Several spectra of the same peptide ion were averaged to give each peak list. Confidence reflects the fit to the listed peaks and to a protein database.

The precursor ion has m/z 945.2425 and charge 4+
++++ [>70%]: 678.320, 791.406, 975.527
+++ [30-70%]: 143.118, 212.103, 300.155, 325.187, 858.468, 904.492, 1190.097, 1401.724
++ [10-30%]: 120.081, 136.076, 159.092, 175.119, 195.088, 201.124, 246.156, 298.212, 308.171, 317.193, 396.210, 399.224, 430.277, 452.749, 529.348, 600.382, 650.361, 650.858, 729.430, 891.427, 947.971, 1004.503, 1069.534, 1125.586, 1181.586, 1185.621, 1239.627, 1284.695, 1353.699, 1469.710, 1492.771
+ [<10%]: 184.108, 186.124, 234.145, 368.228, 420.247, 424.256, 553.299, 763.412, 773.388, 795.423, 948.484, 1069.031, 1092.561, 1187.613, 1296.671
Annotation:
ion	m/z
y1+ +R	175.119
y2+ +A	246.156
y3+ +A	317.193
y4+ +L	430.277
y5+ +V	529.348
y6+ +A	600.382
y7+ +E	729.430
y8+ +E	858.468
y11+ +NNV	1185.621
y12+ +V	1284.695
y14+ +HA	1492.771
y16++ +C[+57.0215]E	891.427
y17++ +L	947.971
y18++ +I	1004.503
y19++ +E	1069.031
y20++ +L	1125.586
y21++ +E	1190.097
y22++ +V	1239.627
y24++ +N[+0.9840]L	1353.699
b2+ +HG	195.088
b3+ +L	308.171
b7+	678.320
b8+ +I	791.406
b8++	396.210
b9+ +I	904.492
b9++	452.749
b10+ +A	975.527
b12+ +PN[+0.9840]	1187.613
b13++ +L	650.858
y21-NH3++	1181.586
b8-H2O+	773.388
a8+	763.412
internal IIA	298.212
internal EAV	300.155
y17++ isotope	948.484
y19++ isotope	1069.534
Possible sequences:
  HGLPASDIIAPN[+0.9840]LVELEILC[+57.0215]EHAVNNVEEAVLAAR	very high, 99%
Modifications: deamidation on N12 and carbamidomethylation on C20
Molecular formula: C165H269N45O54S
Intensity explained: 71%
Protein: Pyridoxal kinase PdxY (pdxY, P77150)
Protein's organism: Escherichia coli

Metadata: Sample species: Escherichia coli. Dissociation method: HCD.